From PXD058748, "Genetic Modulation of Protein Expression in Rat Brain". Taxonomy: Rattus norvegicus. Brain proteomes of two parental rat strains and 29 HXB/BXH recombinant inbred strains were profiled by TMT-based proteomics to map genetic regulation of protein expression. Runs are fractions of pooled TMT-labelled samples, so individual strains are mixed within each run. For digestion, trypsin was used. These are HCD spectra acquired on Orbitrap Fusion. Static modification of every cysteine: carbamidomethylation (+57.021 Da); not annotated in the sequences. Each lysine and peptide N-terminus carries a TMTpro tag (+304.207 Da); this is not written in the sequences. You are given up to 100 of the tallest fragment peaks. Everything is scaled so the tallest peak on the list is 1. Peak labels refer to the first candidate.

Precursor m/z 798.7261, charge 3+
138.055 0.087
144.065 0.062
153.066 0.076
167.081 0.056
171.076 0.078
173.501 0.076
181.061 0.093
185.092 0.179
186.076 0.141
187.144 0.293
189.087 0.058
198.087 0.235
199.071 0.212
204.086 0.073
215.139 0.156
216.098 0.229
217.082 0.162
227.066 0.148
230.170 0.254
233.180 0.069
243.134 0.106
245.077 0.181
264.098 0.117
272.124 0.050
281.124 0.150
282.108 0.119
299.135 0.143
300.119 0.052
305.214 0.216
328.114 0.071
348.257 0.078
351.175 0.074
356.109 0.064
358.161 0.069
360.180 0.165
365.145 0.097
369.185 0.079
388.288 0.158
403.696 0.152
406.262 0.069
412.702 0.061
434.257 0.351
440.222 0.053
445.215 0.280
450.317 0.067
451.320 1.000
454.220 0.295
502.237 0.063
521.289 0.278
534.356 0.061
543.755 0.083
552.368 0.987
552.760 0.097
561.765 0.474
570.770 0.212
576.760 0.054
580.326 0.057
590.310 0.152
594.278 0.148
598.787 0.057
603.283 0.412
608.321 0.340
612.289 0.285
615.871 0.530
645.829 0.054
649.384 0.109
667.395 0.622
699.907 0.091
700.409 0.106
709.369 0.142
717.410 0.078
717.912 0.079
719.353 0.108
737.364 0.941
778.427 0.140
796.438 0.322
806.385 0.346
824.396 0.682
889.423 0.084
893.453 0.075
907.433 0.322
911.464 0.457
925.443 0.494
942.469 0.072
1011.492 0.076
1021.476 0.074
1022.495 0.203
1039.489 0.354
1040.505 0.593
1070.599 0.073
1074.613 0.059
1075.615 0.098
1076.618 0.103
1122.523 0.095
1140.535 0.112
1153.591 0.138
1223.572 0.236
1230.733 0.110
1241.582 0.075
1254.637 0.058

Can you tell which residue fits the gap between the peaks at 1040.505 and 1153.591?
gap=113.086; residue=leucine or isoleucine (L/I); residue mass=113.084

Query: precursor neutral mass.
The expression (m/z − 1.00728) × 3 evaluates to 2393.156 Da.

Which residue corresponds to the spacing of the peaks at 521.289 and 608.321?
Observed difference: 87.032. Matching residue: serine (S). Residue mass: 87.032.

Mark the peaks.
int. ST-H2O	171.076
int. TI-CO	187.144
int. ST	189.087
int. TN-H2O	198.087
int. SE-H2O	199.071
int. TI	215.139
int. TN	216.098
int. SE	217.082
int. ED-H2O	227.066
int. IE	243.134
int. ED	245.077
cleaved tag	305.214
int. IED	358.161
a1	406.262
b1	434.257
y1	451.320
b2	521.289
y2-H2O	534.356
y2	552.368
a3	580.326
b3-H2O	590.310
b3	608.321
y3-H2O	649.384
y3	667.395
a4	709.369
b4-H2O	719.353
b4	737.364
y4-H2O	778.427
y4	796.438
b5-H2O	806.385
b5	824.396
y5-H2O	893.453
b6-H2O	907.433
y5	911.464
b6	925.443
a7	1011.492
b7-H2O	1021.476
y6-H2O	1022.495
b7	1039.489
y6	1040.505
b8-H2O	1122.523
b8	1140.535
y7	1153.591
b9-H2O	1223.572
b9	1241.582
y8	1254.637

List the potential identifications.
ESSESTNTTIEDEDTK
Certainty: confident

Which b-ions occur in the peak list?
b1, b2, b3, b4, b5, b6, b7, b8 and b9.

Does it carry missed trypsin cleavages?
The peptide contains none.

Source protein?
Calcium/calmodulin-dependent protein kinase type II subunit alpha (Camk2a, P11275), residues 329 to 344.

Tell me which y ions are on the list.
y1, y2, y3, y4, y5, y6, y7 and y8.